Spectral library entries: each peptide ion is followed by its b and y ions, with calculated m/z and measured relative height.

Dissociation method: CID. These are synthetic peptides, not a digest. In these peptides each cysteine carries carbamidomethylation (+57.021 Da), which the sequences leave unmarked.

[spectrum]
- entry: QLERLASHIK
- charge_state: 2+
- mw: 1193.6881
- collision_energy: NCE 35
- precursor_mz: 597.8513
| Ion m/z | Height | label |
| --- | --- | --- |
| 242.150 | 12 | b2 |
| 260.197 | 20 | y2 |
| 278.166 | 1 | y5 2+ |
| 356.211 | 2 | b6 2+ |
| 371.193 | 4 | b3 |
| 397.256 | 7 | y3 |
| 399.727 | 5 | b7 2+ |
| 412.759 | 5 | y7 2+ |
| 468.257 | 100 | b8 2+ |
| 477.280 | 7 | y8 2+ |
| 484.288 | 21 | y4 |
| 524.799 | 84 | b9 2+ |
| 527.294 | 8 | b4 |
| 533.822 | 69 | y9 2+ |
| 555.325 | 16 | y5 |
| 640.378 | 4 | b5 |
| 668.409 | 7 | y6 |
| 711.415 | 19 | b6 |
| 798.447 | 20 | b7 |
| 824.510 | 9 | y7 |
| 935.506 | 60 | b8 |
| 953.553 | 40 | y8 |
| 1048.590 | 37 | b9 |
| 1066.637 | 32 | y9 |

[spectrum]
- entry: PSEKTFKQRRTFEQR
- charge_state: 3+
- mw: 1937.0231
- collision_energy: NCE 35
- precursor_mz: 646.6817
| Ion m/z | Height | label |
| --- | --- | --- |
| 185.092 | 1 | b2 |
| 272.142 | 1 | b5 2+ |
| 303.178 | 41 | y2 |
| 314.135 | 2 | b3 |
| 409.724 | 1 | b7 2+ |
| 418.722 | 3 | y6 2+ |
| 432.220 | 1 | y3 |
| 442.230 | 3 | b4 |
| 496.773 | 1 | y7 2+ |
| 551.804 | 1 | b9 2+ |
| 560.802 | 1 | y8 2+ |
| 579.289 | 7 | y4 |
| 624.850 | 4 | y9 2+ |
| 629.854 | 6 | b10 2+ |
| 680.336 | 7 | y5 |
| 680.378 | 7 | b11 2+ |
| 690.346 | 8 | b6 |
| 698.384 | 2 | y10 2+ |
| 748.908 | 4 | y11 2+ |
| 753.912 | 3 | b12 2+ |
| 812.955 | 7 | y12 2+ |
| 818.434 | 100 | b13 2+ |
| 818.441 | 100 | b7 |
| 836.437 | 1 | y6 |
| 877.476 | 5 | y13 2+ |
| 882.463 | 26 | b14 2+ |
| 920.992 | 8 | y14 2+ |
| 946.499 | 1 | b8 |
| 992.538 | 1 | y7 |
| 1102.600 | 1 | b9 |
| 1120.597 | 1 | y8 |
| 1496.808 | 1 | y11 |
| 1624.903 | 1 | y12 |

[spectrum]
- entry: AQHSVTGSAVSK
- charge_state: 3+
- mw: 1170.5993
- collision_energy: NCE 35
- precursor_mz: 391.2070
| Ion m/z | Height | label |
| --- | --- | --- |
| 147.113 | 12 | y1 |
| 167.110 | 2 | y3 2+ |
| 169.085 | 3 | b3 2+ |
| 200.103 | 6 | b2 |
| 202.629 | 2 | y4 2+ |
| 234.145 | 12 | y2 |
| 246.145 | 12 | y5 2+ |
| 262.135 | 24 | b5 2+ |
| 274.656 | 11 | y6 2+ |
| 312.659 | 47 | b6 2+ |
| 325.179 | 100 | y7 2+ |
| 333.213 | 33 | y3 |
| 337.162 | 8 | b3 |
| 341.169 | 11 | b7 2+ |
| 374.714 | 7 | y8 2+ |
| 404.250 | 29 | y4 |
| 418.230 | 2 | y9 2+ |
| 420.204 | 11 | b9 2+ |
| 424.194 | 8 | b4 |
| 469.738 | 15 | b10 2+ |
| 486.759 | 21 | y10 2+ |
| 491.282 | 31 | y5 |
| 523.262 | 50 | b5 |
| 548.304 | 98 | y6 |
| 550.788 | 10 | y11 2+ |
| 624.310 | 12 | b6 |
| 649.352 | 46 | y7 |
| 681.331 | 5 | b7 |
| 748.420 | 1 | y8 |
| 768.363 | 2 | b8 |
| 835.452 | 1 | y9 |
| 839.401 | 1 | b9 |

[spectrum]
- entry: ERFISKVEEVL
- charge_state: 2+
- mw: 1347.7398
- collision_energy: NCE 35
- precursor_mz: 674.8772
| Ion m/z | Height | label |
| --- | --- | --- |
| 231.170 | 1 | y2 |
| 286.151 | 3 | b2 |
| 360.213 | 1 | y3 |
| 381.219 | 3 | b6 2+ |
| 402.229 | 1 | y7 2+ |
| 430.753 | 4 | b7 2+ |
| 433.219 | 2 | b3 |
| 489.255 | 2 | y4 |
| 495.274 | 7 | b8 2+ |
| 532.305 | 1 | y9 2+ |
| 546.303 | 15 | b4 |
| 559.796 | 6 | b9 2+ |
| 588.324 | 3 | y5 |
| 609.330 | 100 | b10 2+ |
| 610.356 | 22 | y10 2+ |
| 633.336 | 14 | b5 |
| 716.419 | 1 | y6 |
| 761.430 | 7 | b6 |
| 803.451 | 2 | y7 |
| 860.499 | 8 | b7 |
| 916.535 | 1 | y8 |
| 989.541 | 7 | b8 |
| 1063.603 | 2 | y9 |
| 1118.584 | 4 | b9 |

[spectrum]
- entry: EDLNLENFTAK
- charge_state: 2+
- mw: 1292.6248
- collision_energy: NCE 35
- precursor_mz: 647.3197
| Ion m/z | Height | label |
| --- | --- | --- |
| 218.150 | 6 | y2 |
| 245.077 | 4 | b2 |
| 319.198 | 19 | y3 |
| 355.179 | 1 | y6 2+ |
| 358.161 | 4 | b3 |
| 466.266 | 19 | y4 |
| 468.743 | 6 | y8 2+ |
| 472.204 | 7 | b4 |
| 525.285 | 11 | y9 2+ |
| 580.309 | 48 | y5 |
| 582.798 | 4 | y10 2+ |
| 585.288 | 23 | b5 |
| 709.352 | 100 | y6 |
| 714.330 | 7 | b6 |
| 822.436 | 41 | y7 |
| 828.373 | 3 | b7 |
| 936.479 | 32 | y8 |
| 975.442 | 4 | b8 |
| 1049.563 | 8 | y9 |
| 1076.490 | 4 | b9 |
| 1147.527 | 6 | b10 |
| 1164.589 | 34 | y10 |

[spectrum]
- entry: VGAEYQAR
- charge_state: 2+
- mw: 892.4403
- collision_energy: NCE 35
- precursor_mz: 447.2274
| Ion m/z | Height | label |
| --- | --- | --- |
| 157.097 | 15 | b2 |
| 175.119 | 5 | y1 |
| 228.134 | 15 | b3 |
| 246.156 | 15 | y2 |
| 269.143 | 1 | y4 2+ |
| 333.664 | 2 | y5 2+ |
| 357.177 | 27 | b4 |
| 369.182 | 31 | y6 2+ |
| 374.215 | 31 | y3 |
| 397.693 | 7 | y7 2+ |
| 520.240 | 10 | b5 |
| 537.278 | 100 | y4 |
| 648.299 | 7 | b6 |
| 666.321 | 44 | y5 |
| 719.336 | 4 | b7 |
| 737.358 | 43 | y6 |
| 794.379 | 49 | y7 |

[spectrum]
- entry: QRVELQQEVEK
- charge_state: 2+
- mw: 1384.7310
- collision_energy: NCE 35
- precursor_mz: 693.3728
| Ion m/z | Height | label |
| --- | --- | --- |
| 276.155 | 30 | y2 |
| 285.167 | 10 | b2 |
| 313.685 | 2 | b5 2+ |
| 375.224 | 22 | y3 |
| 377.714 | 8 | b6 2+ |
| 384.235 | 8 | b3 |
| 441.743 | 6 | b7 2+ |
| 504.266 | 17 | y4 |
| 506.265 | 33 | b8 2+ |
| 513.278 | 37 | b4 |
| 551.293 | 5 | y9 2+ |
| 555.799 | 13 | b9 2+ |
| 620.320 | 20 | b10 2+ |
| 626.362 | 26 | b5 |
| 629.344 | 44 | y10 2+ |
| 632.325 | 13 | y5 |
| 754.421 | 56 | b6 |
| 760.384 | 10 | y6 |
| 873.468 | 39 | y7 |
| 882.479 | 34 | b7 |
| 1002.510 | 6 | y8 |
| 1011.522 | 100 | b8 |
| 1101.579 | 22 | y9 |
| 1110.590 | 92 | b9 |
| 1239.633 | 60 | b10 |
| 1257.680 | 12 | y10 |